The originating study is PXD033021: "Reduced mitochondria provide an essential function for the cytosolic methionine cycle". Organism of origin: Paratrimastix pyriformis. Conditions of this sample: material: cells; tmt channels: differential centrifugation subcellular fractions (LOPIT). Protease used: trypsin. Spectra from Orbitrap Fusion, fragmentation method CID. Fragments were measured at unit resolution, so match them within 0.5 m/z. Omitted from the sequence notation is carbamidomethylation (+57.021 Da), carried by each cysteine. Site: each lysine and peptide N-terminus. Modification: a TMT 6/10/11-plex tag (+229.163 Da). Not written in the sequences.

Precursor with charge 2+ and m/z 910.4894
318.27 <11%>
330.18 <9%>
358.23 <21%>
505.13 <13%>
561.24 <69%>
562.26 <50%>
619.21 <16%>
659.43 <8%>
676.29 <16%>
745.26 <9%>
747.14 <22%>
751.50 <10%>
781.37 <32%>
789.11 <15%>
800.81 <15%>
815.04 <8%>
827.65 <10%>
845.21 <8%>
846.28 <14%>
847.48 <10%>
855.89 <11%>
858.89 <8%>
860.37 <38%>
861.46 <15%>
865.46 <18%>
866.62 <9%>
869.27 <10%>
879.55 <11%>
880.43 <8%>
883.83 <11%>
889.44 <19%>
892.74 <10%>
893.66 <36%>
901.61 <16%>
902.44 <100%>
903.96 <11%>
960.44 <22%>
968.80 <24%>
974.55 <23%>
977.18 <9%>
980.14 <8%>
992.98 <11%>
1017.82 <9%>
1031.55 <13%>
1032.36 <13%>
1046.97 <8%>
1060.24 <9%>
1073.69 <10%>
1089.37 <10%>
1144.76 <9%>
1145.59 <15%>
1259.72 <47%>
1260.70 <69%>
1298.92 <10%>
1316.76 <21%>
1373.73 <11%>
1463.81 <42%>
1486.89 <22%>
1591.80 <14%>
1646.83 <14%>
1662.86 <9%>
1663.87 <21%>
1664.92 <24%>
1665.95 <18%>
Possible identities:
* QFNQINGLDLICR (prob. 0.99)
Monoisotopic mass: 1818.9613 Da
Error: +1.6 ppm
Share of listed intensity explained: 40%
Backbone bonds with an ion: 9 of 12
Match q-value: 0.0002
From protein: Serine/threonine-protein phosphatase (PAPYR_5703, A0ABQ8UMD8)
Position in protein: 245-257
Species: Paratrimastix pyriformis
Observed mass: 1818.964 Da
Residues whose order the peaks leave open: L10-R13
Fragment annotation: 330.18 (a1+), 358.23 (b1+), 505.13 (b2+), 561.24 (y4+), 619.21 (b3+), 659.43 (y5-NH3+), 676.29 (y5+), 747.14 (b4+), 846.28 (y7+), 860.37 (b5+), 861.46 (b5+ 13C), 901.61 (precursor-H2O++), 902.44 (precursor-NH3++), 960.44 (y8+), 974.55 (b6+), 1031.55 (b7+), 1073.69 (y9+), 1144.76 (b8+), 1259.72 (b9+)